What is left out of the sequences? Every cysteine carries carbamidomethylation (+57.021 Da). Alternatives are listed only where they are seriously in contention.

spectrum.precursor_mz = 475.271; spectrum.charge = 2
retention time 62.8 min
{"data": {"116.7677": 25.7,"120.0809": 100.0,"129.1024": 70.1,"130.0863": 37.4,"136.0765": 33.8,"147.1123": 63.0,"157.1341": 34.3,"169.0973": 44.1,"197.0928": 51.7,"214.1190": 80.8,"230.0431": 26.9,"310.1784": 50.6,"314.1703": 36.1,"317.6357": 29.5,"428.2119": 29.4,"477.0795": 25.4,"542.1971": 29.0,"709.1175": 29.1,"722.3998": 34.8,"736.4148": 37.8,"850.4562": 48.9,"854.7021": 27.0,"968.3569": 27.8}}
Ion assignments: 147.1123 (y1 +K); 736.4148 (y6); 850.4562 (y7 +N); 214.1190 (b2 +VN); 129.1024 (y1-H2O); 130.0863 (y1-NH3); 197.0928 (b2-NH3); 120.0809 (imm F)
Putative IDs:
#1 VNSLELFK (very likely, 90%)
PTMs: none
Molecular formula: C44H72N10O13
Explained intensity: 50%
Bond coverage: 3 of 7
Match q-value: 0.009

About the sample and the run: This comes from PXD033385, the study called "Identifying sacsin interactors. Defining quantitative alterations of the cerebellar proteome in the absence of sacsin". The study's record names Homo sapiens and Mus musculus. Experimental condition: strain: C57BL/6; material: cerebellum; genotype: Sacs knockout; extract: whole tissue lysate (8 M urea); method: Orbitrap Exploris 480. Proteins were cut into peptides with trypsin. Ions fragmented via HCD.